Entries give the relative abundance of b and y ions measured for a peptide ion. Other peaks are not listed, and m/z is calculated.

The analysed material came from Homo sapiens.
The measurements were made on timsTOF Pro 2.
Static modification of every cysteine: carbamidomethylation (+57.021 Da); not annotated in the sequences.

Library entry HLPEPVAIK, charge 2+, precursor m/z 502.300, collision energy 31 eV
251.150/64 "b2"
260.197/82 "y2"
331.234/32 "y3"
430.302/22 "y4"
477.246/38 "b4"
527.355/75 "y5"
656.398/33 "y6"
673.367/100 "b6"
744.404/34 "b7"
753.451/49 "y7"
866.535/9 "y8"

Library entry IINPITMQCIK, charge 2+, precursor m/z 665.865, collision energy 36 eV
260.197/84 "y2"
341.218/68 "b3"
420.228/100 "y3"
548.286/45 "y4"
679.327/39 "y5"
780.374/75 "y6"
893.458/64 "y7"
990.511/95 "y8"
1071.533/17 "b9"
1104.554/28 "y9"
1217.638/53 "y10"

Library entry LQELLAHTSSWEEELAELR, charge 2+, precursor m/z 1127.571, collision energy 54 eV
288.203/51 "y2"
484.277/56 "b4"
488.283/13 "y4"
597.361/100 "b5"
730.409/42 "y6"
805.457/51 "b7"
859.452/96 "y7"
988.495/49 "y8"
1080.568/21 "b10"
1261.606/7 "y10"
1449.686/7 "y12"
1586.745/46 "y13"
1657.782/36 "y14"

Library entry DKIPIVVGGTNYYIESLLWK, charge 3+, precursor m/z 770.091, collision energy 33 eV
357.213/68 "b3"
446.276/28 "y3"
526.295/61 "y8 2+"
567.350/30 "b5"
607.826/98 "y9 2+"
646.392/36 "y5"
666.419/87 "b6"
765.487/26 "b7"
775.435/30 "y6"
821.927/100 "y14 2+"
831.940/59 "b15 2+"
871.462/70 "y15 2+"
875.457/28 "b16 2+"
888.519/40 "y7"
1033.072/68 "y18 2+"
1051.582/39 "y8"
1094.620/32 "b11"
1328.688/28 "y10"